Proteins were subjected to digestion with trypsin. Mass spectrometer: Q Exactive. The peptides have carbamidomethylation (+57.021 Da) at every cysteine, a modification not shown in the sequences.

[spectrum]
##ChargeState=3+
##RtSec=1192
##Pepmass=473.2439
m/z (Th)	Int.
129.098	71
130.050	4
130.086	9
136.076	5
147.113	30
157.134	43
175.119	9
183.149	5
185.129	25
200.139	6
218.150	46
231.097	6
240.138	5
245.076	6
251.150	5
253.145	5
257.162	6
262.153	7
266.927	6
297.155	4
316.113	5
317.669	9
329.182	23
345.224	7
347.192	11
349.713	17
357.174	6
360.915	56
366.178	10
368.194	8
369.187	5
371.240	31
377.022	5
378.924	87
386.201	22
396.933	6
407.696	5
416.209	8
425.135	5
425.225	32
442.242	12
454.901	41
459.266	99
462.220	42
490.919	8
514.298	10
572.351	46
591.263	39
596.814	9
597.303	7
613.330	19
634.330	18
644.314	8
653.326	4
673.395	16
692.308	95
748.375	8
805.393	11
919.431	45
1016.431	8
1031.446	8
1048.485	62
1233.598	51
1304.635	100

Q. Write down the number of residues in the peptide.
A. The peptide has 13 residues.

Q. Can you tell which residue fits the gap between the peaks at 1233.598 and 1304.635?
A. That is a gap of 71.037, so it matches alanine (A) (residue mass 71.037).

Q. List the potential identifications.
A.
#1 LAGKENITEDEAK (very high, 99%)

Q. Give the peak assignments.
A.
147.113 → y1
218.150 → y2
347.192 → y3
462.220 → y4
591.263 → y5
692.308 → y6
805.393 → y7
919.431 → y8
1048.485 → y9
1233.598 → y11
1304.635 → y12
185.129 → b2
613.330 → b6
130.086 → y1-NH3
200.139 → y2-H2O
329.182 → y3-H2O
1031.446 → y9-NH3
644.314 → y12-NH3^2
157.134 → a2
231.097 → internal-TE
245.076 → internal-ED
257.162 → internal-AGK
316.113 → internal-DEA
357.174 → internal-ENI
386.201 → internal-AGKE

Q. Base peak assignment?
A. The ion at m/z 1304.635 is y12, corresponding to the last 12 residues (AGKENITEDEAK), charge 1+.

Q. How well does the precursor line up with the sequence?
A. The theoretical value, m/z 473.2438, yields a relative error of +0.2 ppm.

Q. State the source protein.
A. BRO1 domain-containing protein BROX (BROX, Q5VW32, Homo sapiens), residues 129 to 141; the same sequence is also encoded elsewhere (other genes: 1).

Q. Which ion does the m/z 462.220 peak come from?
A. Peak m/z 462.220 -> y4: the last 4 residues (DEAK), charge 1+.